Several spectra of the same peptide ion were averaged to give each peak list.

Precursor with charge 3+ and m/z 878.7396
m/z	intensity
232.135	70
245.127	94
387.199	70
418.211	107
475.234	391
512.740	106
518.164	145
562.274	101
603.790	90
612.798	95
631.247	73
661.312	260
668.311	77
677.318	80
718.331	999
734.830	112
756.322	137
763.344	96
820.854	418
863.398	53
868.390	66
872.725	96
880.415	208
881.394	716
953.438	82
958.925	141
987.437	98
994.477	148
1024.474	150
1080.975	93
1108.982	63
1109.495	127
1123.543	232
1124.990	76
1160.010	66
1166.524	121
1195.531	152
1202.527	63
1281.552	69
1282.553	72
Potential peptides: {"MIAAGAEHTAAVTEDGDLYGWGWGR": "confident, 99%"}
Elemental formula: C116H168N32O37S; Intensity explained: 89%; Bonds covered: 17 of 24; Order not shown by the fragments: M1-I2, G5-A10, G24-R25
Marked peaks: y6 = 718.33, y7 = 881.39, b17^2 = 820.85, y4 = 475.23, y5 = 661.31, b12 = 1123.54, y23^2 = 1195.53, b11 = 1024.47, y8 = 994.48, b19^2 = 958.93, y13^2 = 756.32, y9 = 1109.50, y10 = 1166.52, b15^2 = 734.83, y3 = 418.21, b11^2 = 512.74, b12^2 = 562.27, b20^2 = 987.44, precursor-18^3 = 872.73, b16^2 = 763.34, b13^2 = 612.80, b2 = 245.13, b13-18^2 = 603.79, b10 = 953.44, b14^2 = 677.32, b14-18^2 = 668.31, y11+i = 1282.55, y2 = 232.14, b4 = 387.20, y11 = 1281.55, y22^2 = 1160.01, b18-18^2 = 868.39, b22^2 = 1108.98

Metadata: The sample originates from Zea mays. For these spectra the fragmentation method was CID.